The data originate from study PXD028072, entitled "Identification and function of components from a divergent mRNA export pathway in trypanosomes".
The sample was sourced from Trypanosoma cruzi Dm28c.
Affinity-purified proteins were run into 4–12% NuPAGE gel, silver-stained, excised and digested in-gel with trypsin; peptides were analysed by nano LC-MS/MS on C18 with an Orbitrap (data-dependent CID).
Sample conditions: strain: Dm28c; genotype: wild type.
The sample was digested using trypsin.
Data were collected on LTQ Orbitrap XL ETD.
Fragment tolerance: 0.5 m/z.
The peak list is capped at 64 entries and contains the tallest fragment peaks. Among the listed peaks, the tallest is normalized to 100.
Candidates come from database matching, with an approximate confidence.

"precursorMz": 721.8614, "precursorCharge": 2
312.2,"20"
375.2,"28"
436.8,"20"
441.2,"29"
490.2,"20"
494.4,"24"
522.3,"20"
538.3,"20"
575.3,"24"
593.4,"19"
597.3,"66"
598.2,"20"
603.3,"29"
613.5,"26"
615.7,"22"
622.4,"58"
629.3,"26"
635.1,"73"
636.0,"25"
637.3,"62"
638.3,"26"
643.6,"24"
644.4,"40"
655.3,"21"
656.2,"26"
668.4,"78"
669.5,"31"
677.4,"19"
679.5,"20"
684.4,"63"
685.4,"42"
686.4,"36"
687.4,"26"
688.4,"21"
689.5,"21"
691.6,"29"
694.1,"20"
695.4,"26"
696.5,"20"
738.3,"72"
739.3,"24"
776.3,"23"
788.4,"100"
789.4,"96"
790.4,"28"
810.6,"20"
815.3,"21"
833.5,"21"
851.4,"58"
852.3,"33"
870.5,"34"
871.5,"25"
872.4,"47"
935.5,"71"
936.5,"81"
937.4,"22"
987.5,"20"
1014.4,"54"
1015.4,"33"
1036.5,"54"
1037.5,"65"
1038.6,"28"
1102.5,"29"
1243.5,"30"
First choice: GVSYTFGQDIVEK (99%)
Mods: none
Theoretical neutral mass: 1441.7089 Da
Share of listed intensity explained: 18%
Bonds covered: 5 of 12
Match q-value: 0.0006
Protein match: Serine/threonine-protein phosphatase (TCDM_04570, V5BKU4)
Protein positions: 218-230
Taxon: Trypanosoma cruzi
Residues the ladder does not order: G1-Y4, G7-Q8, D9-I10, V11-K13
Identified fragments:
375.2  y3
490.2  b5-H2O
603.3  y5
637.3  b6-H2O
638.3  b6-H2O 13C
655.3  b6
788.4  y7
935.5  y8
1036.5  y9